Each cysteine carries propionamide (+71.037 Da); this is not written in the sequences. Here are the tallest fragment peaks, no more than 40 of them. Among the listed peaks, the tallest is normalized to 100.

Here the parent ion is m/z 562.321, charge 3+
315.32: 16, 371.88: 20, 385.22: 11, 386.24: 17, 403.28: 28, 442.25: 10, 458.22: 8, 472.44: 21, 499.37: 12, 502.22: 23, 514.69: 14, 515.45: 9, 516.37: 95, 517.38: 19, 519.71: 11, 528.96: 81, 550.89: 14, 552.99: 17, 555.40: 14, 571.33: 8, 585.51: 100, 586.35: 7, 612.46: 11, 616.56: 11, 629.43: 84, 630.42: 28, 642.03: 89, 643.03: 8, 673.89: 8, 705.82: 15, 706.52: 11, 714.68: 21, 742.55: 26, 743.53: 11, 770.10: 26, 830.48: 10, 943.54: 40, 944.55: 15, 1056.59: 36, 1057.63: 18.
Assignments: y3 +QQK (403.28) | y4 +L (516.37) | y5 +I (629.43) | y5(2+) (315.32) | y6 +L (742.55) | y12(2+) (714.68) | y13(3+) +I (514.69) | b5 (502.22) | b8 +KEA (830.48) | b9 +L (943.54) | b9(2+) (472.44) | b10 +L (1056.59) | b11(2+) +I (585.51) | b12(2+) +L (642.03) | b14(2+) +QQ (770.10) | y3-18 (385.22) | y3-17 (386.24) | y4-17 (499.37) | y5-17 (612.46) | y6(2+) or b7-17(2+) (371.88) | y4 iso1 (517.38) | y6 iso1 (743.53) | b9 iso1 (944.55) | b10 iso1 (1057.63)
What it could be:
1. SGIDEKEALLILQQK	tentative, 50%
2. SGIDEKEALIILQQK	tentative, 50%

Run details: The origin of the sample is Clostridioides difficile 630. Cytosolic protein from sonicated cells, 14N sample mixed 1:1 with 15N heavy standard, SDS-PAGE with 10 gel slices, in-gel trypsin digestion, iRT peptides; nanoLC C18 80 min gradient, LTQ Orbitrap Velos Pro, top-20 DDA. Digest: trypsin. Instrument and fragmentation method: LTQ Orbitrap Velos, CID. Low-resolution MS/MS; allow 0.5 m/z on fragment masses.